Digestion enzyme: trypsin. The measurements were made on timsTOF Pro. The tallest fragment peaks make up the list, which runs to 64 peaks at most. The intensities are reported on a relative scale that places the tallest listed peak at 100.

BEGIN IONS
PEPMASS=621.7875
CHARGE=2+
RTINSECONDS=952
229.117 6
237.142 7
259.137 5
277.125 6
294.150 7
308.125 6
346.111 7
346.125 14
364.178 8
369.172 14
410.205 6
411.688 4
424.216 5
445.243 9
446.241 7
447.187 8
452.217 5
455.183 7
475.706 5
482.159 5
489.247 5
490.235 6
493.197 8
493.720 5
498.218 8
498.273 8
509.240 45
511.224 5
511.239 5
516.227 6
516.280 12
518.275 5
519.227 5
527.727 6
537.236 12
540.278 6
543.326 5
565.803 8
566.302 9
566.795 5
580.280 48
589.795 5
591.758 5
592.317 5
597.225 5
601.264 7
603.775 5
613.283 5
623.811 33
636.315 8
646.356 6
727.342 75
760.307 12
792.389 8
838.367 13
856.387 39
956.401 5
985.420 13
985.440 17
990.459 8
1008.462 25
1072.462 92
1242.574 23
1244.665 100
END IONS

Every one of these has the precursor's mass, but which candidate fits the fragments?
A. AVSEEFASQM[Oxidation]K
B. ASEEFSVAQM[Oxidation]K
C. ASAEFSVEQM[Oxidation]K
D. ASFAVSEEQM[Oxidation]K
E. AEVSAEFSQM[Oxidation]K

It's A: AVSEEFASQM[Oxidation]K.

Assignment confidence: 0.99
Matched peaks:
m/z 1072.46: y9
m/z 727.34: y6
m/z 580.28: y5
m/z 509.24: y4
m/z 856.39: y7
m/z 1008.46: y9-CH4SO
m/z 1242.57: precursor
m/z 346.13: internal SEE
m/z 369.17: b4-H2O
m/z 838.37: y7-H2O
m/z 985.42: y8
m/z 516.28: y5-CH4SO
m/z 445.24: y4-CH4SO
m/z 792.39: y7-CH4SO
m/z 364.18: y6 2+
m/z 498.22: b5-H2O
m/z 294.15: y2
m/z 277.13: y2-NH3
m/z 527.73: y9-H2O 2+
m/z 516.23: b5
m/z 613.28: precursor-NH3 2+